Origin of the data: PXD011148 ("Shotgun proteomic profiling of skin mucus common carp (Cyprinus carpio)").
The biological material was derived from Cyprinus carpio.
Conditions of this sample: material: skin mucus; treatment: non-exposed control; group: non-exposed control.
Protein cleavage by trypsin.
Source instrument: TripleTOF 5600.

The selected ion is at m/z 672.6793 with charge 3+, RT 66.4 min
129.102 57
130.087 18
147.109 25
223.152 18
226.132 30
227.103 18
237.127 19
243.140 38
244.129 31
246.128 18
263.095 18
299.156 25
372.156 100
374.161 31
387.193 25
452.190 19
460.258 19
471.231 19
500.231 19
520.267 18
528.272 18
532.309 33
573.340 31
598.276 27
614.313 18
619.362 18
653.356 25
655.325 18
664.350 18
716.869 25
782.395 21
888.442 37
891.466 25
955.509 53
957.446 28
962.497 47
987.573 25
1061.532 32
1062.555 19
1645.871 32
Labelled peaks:
y4: 532.309
y8: 962.497
y9: 1061.532
b3: 372.156
b9: 955.509
y1-H2O: 129.102
y1-NH3: 130.087
y3-NH3: 387.193
ID: (pyro)-QLM(ox)AGLDKVVSDLDKQEK
Est. probability: 0.60
Neutral mass: 2015.016 Da